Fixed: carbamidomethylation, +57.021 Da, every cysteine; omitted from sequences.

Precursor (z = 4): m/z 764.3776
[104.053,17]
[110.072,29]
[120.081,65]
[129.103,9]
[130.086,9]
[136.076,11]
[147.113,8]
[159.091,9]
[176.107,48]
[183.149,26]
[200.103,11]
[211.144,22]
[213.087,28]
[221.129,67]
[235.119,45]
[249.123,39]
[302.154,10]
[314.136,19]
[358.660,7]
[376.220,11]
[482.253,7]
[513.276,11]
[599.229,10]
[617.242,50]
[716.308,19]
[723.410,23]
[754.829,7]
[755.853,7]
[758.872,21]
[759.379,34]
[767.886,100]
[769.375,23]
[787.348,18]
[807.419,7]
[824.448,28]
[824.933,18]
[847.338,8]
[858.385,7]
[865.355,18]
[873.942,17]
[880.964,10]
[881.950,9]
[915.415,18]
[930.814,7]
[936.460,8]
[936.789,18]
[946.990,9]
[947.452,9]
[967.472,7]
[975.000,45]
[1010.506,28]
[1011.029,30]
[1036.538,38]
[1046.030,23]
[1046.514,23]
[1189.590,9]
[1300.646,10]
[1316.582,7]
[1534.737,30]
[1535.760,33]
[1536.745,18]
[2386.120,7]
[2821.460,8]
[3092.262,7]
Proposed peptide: FTPDTTSDVAAGMLIPHTYPDTPIHTQK [99%]
Mods: none | Theoretical neutral mass: 3053.4804 Da | Backbone bonds with an ion: 14 of 27 | Source protein: D-aspartate oxidase (DDO, Q99489) | Order not shown by the fragments: F1-T2, P3-D8, G12-M13, P16-H17, T18-Y19, P20-D21, P23-I24, T26-Q27
Labelled peaks: 104.053 M immonium | 110.072 H immonium | 120.081 F immonium | 129.103 y1-H2O | 130.086 y1-NH3 | 136.076 Y immonium | 147.113 y1 | 183.149 internal-IP-CO | 200.103 internal-AAG | 211.144 internal-IP | 213.087 internal-PD | 221.129 a2 | 235.119 internal-PH | 249.123 b2 | 302.154 internal-GML | 314.136 internal-TPD | 376.220 y3 | 513.276 y4 | 617.242 internal-PDTTSD | 723.410 y6 | 758.872 y13-H2O++ | 759.379 y13-NH3++ | 767.886 y13++ | 824.448 y7 | 847.338 b8-H2O | 865.355 b8 | 880.964 y15++ | 975.000 y17++ | 1010.506 y18++ | 1036.538 y9 | 1046.030 y19++ | 1300.646 y11 | 1534.737 y13

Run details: Organism of origin: Homo sapiens. Proteins were digested with trypsin. These are HCD spectra.